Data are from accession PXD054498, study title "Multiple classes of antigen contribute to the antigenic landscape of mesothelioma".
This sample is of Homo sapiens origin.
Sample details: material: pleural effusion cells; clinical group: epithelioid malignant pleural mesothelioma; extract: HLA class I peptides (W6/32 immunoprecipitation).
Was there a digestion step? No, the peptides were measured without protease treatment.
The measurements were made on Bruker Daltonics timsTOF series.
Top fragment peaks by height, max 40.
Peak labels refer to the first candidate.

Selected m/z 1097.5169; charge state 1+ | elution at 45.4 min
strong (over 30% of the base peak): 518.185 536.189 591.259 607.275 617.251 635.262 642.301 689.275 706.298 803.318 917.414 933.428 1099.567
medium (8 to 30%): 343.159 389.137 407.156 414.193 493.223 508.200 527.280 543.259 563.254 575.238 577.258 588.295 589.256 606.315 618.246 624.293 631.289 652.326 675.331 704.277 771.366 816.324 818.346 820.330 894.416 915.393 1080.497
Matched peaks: 407.156 b3, 536.189 b4, 635.262 b5, 706.298 b6, 820.330 b7, 933.428 b8, 518.185 b4-H2O, 617.251 b5-H2O, 618.246 b5-NH3, 689.275 b6-NH3, 803.318 b7-NH3, 915.393 b8-H2O, 508.200 a4, 607.275 a5, 1080.497 p-NH3, 343.159 int NEV, 414.193 int NEVA
Putative IDs:
  EYNEVANLF-[Amidated] | 0.99
PTMs: amidation on the C-terminus; Formula: C50H72N12O16; Error: -8.5 ppm; Bonds covered: 6 of 8; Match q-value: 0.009; Measured neutral mass: 1096.510 Da; Residues the ladder does not order: E1-N3